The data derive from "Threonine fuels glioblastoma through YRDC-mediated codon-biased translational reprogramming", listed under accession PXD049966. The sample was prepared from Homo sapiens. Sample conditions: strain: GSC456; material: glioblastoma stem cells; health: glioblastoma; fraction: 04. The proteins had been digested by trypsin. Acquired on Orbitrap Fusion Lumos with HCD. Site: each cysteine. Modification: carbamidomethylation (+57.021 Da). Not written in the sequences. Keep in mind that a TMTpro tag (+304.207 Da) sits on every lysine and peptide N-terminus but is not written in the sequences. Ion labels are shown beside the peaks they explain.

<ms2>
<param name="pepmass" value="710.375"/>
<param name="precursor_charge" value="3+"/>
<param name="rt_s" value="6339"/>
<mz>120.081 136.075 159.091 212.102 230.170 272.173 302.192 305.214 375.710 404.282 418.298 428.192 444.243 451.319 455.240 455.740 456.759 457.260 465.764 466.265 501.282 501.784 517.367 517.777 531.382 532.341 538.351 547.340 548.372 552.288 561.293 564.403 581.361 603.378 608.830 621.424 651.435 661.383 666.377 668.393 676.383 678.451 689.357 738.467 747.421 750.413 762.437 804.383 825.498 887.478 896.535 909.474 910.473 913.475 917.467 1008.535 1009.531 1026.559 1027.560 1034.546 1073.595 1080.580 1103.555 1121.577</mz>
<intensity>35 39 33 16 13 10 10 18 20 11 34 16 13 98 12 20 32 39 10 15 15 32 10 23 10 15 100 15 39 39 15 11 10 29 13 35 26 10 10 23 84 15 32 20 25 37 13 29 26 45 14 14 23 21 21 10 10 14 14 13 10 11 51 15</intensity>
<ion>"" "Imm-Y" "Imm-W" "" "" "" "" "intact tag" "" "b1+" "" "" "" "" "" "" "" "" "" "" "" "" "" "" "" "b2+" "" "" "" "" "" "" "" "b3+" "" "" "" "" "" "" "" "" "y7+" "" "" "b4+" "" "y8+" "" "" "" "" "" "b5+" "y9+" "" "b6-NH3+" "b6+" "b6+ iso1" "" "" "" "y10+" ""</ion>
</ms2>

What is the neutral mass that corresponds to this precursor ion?
Mass (neutral) 2128.103 Da, computed as (m/z − 1.00728) × 3.

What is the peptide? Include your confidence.
VQAM[Oxidation]YIWIDGTGEGLR
Confidence in the match: 0.99